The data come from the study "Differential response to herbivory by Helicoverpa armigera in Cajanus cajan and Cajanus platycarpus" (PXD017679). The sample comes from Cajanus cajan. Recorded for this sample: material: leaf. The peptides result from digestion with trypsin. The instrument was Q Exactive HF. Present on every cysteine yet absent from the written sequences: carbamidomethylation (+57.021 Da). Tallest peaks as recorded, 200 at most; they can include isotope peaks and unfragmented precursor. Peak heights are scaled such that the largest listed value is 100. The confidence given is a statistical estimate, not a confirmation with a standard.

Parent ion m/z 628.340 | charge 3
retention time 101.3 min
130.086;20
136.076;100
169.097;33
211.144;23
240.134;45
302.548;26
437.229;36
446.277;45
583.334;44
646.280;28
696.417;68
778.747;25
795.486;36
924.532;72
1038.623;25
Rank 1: LPAAYQDSLEVLHWIK [90%]
PTMs: none; Chemical formula: C89H135N21O24; Calculated monoisotopic mass: 1881.9989 Da; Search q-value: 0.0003; Protein's organism: Cajanus cajan; Neutral mass: 1881.998 Da; Order not fixed by the main ion series: L1-P2, A3-L9, W14-K16
Annotated peaks:
136.076	immonium Y
924.532	y7
696.417	y5
446.277	y3
240.134	int PAA
583.334	y4
795.486	y6
437.229	int LHW
169.097	int PA
646.280	int PAAYQD
211.144	b2
130.086	y1-NH3